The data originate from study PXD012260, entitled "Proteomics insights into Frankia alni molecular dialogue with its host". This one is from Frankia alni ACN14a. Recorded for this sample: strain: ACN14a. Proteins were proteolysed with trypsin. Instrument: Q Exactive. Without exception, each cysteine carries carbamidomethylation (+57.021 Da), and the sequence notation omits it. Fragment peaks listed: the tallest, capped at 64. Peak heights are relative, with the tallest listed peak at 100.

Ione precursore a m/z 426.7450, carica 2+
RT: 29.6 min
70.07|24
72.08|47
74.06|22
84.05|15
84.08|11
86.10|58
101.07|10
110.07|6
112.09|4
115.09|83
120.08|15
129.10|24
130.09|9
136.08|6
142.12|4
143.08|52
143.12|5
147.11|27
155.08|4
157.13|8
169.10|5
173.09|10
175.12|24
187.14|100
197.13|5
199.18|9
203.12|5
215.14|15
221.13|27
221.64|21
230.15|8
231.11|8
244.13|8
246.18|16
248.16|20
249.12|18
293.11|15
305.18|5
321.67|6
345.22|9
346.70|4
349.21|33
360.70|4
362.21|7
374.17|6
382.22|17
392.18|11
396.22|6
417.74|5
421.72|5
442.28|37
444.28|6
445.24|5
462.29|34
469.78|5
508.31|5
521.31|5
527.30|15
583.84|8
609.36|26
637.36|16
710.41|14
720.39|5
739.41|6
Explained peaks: 147.11 -> y1+ +K | 248.16 -> y2+ +T | 349.21 -> y3+ +T | 462.29 -> y4+ +L | 609.36 -> y5+ +F | 305.18 -> y5++ | 710.41 -> y6+ +T | 143.08 -> b2+ +AA | 244.13 -> b3+ +T | 129.10 -> y1-H2O+ | 130.09 -> y1-NH3+ | 230.15 -> y2-H2O+ | 444.28 -> y4-H2O+ | 346.70 -> y6-H2O++ | 382.22 -> y7-H2O++ | 115.09 -> a2+ | 417.74 -> precursor-H2O++ | 155.08 -> AT-H2O internal | 173.09 -> AT internal | 187.14 -> LT-CO internal | 197.13 -> LT-H2O internal | 215.14 -> LT internal | 221.13 -> TF-CO internal | 231.11 -> TF-H2O internal | 249.12 -> TF internal | 362.21 -> TFL internal | 74.06 -> immonium T | 84.08 -> immonium K-NH3 | 86.10 -> immonium L/I | 120.08 -> immonium F
Top candidate: AATFLTTK
Estimated confidence: 0.99
Chemical formula: C39H65N9O12; Calculated monoisotopic mass: 851.4753 Da; Cleavages seen: 6 of 7; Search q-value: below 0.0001; Protein match: Coproporphyrinogen III oxidase (hemG, Q0RNY4); Residues the ladder does not order: none